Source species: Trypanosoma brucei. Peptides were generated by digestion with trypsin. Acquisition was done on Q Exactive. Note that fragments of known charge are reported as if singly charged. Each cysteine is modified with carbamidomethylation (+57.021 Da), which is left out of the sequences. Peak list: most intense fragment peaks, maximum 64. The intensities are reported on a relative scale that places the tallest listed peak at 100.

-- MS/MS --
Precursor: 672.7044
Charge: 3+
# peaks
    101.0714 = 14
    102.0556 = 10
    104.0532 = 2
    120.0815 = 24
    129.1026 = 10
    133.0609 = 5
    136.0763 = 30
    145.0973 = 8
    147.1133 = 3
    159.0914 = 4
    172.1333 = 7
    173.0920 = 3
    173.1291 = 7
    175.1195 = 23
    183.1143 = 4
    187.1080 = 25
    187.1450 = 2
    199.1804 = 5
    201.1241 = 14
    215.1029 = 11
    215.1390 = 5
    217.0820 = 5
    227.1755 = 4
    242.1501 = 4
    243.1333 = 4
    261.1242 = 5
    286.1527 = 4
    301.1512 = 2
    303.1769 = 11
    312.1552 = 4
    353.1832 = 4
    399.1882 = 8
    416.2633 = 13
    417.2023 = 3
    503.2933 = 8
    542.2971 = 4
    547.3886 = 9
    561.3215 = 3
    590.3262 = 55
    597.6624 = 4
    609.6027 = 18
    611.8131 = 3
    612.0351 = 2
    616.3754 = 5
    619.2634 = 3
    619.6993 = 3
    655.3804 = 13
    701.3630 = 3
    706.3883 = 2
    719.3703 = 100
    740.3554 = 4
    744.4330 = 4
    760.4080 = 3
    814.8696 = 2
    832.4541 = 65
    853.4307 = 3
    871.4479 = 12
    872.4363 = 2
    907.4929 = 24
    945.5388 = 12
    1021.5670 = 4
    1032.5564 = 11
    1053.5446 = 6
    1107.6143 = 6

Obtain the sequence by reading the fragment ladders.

From precursor m/z 672.7044 and charge 3+, the neutral mass comes to 2015.091 Da.

From the C-terminus, the y series, with water plus one proton (19.018) as its origin:
y1 175.1195: +156.1017 = R
y2 303.1769: +128.0574 = Q
y3 416.2633: +113.0864 = L/I
y4 503.2933: +87.0300 = S
y5 590.3262: +87.0329 = S
y6 719.3703: +129.0441 = E
y7 832.4541: +113.0838 = L/I
y8 945.5388: +113.0847 = L/I
y9 1032.5564: +87.0176 = S
Beyond the last y ion, up to the whole peptide (MH+): 983.54 = a stretch that the mass alone does not identify

b ladder from the N-terminus, baseline proton = 1.007:
b2 173.0920: +172.0847 = a gap (could be A + T, in either order)
b3 301.1512: +128.0592 = Q
b5 542.2971: +241.1459 = a gap (could be L/I + Q, in either order)
b6 655.3804: +113.0833 = L/I
b8 871.4479: +216.0675 = a gap (could be D + T, or E + S, in either order)

From b 871.4479, y 1032.5564 and the neutral mass: 113.10 = L/I

These singly charged ions give only part of the sequence: [gap 172.0847]Q[gap 241.1459]L[gap 216.0675]LSLLESSLQR. Mass does not tell L from I, so L stands for either.

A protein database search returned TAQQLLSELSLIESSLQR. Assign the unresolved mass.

172.0847 = TA (calculated 172.085)
241.1459 = QL (calculated 241.143)
216.0675 = SE (calculated 216.075)
The peptide's calculated mass is 2015.090 Da.

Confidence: 0.99
Identified fragments: 719.3703 y6, 832.4541 y7, 590.3262 y5, 175.1195 y1, 101.0714 imm Q, 201.1241 int LS, 416.2633 y3, 655.3804 b6, 871.4479 b8, 945.5388 y8, 1032.5564 y9, 303.1769 y2, 102.0556 imm E, 503.2933 y4, 145.0973 a2, 173.1291 int LS-CO, 1053.5446 b10-H2O, 199.1804 int LL-CO, 217.0820 int SE, 215.1390 int EL-CO, 242.1501 int QL, 542.2971 b5, 286.1527 y2-NH3, 227.1755 int LL, 243.1333 int EL, 183.1143 int LS-H2O, 853.4307 b8-H2O, 173.0920 b2, 701.3630 y6-H2O, 301.1512 b3